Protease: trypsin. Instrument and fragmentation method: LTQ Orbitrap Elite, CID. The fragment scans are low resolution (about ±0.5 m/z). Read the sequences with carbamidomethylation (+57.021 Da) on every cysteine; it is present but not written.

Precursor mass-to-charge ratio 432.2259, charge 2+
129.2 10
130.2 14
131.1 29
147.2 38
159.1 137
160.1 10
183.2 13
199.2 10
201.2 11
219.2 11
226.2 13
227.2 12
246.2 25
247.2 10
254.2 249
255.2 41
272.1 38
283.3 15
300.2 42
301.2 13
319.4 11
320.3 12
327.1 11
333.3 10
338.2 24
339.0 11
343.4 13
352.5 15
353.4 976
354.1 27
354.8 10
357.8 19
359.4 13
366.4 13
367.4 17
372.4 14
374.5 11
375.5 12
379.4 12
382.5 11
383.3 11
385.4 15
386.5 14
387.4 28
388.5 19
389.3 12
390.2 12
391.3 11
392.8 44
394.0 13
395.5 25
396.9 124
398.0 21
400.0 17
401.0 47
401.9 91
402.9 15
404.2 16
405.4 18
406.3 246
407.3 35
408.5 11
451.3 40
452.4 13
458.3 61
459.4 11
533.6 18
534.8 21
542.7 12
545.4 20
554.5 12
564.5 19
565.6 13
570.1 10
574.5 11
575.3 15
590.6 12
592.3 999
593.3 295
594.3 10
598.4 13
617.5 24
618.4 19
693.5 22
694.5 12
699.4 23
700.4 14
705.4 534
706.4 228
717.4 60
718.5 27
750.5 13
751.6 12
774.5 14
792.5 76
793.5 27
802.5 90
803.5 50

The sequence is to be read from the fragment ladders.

The 2+ precursor ion, m/z 432.2259, has neutral mass 862.437 Da.

The y ladder begins at 19.018 (water plus a proton) and is read from the C-terminus:
y1 147.2: +128.2 = K/Q
y2 246.2: +99.0 = V
y3 406.3: +160.1 = C(+57.02)
y4 592.3: +186.0 = W
y5 705.4: +113.1 = L/I
y6 792.5: +87.1 = S
The gap from the last y ion to the whole peptide (MH+) is 70.9, which corresponds to A

b series, N-terminal residue first, counted from a proton (1.007):
b ion 272.1: +271.1 = tentatively D + R, order unknown
b ion 458.3: +186.2 = W
b ion 717.4: +259.1 = tentatively C(+57.02) + V, or K/Q + M, order unknown
MH+ minus water minus the last b ion: 128.0 = K/Q

Peptide matched to the spectrum: ASLWCVK, computed mass 862.437 Da. These steps cannot tell L from I or K from Q.

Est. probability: 99%
Matched peaks:
mz,ion
592.3,y4
353.4,y5^2
705.4,y5
593.3,y4 13C
254.2,b3-H2O
406.3,y3
706.4,y5 13C
396.9,y6^2
792.5,y6
458.3,b4
717.4,b6
147.2,y1
272.1,b3
407.3,y3 13C
131.1,a2
793.5,y6 13C
718.5,b6 13C
246.2,y2
699.4,b6-H2O
459.4,b4 13C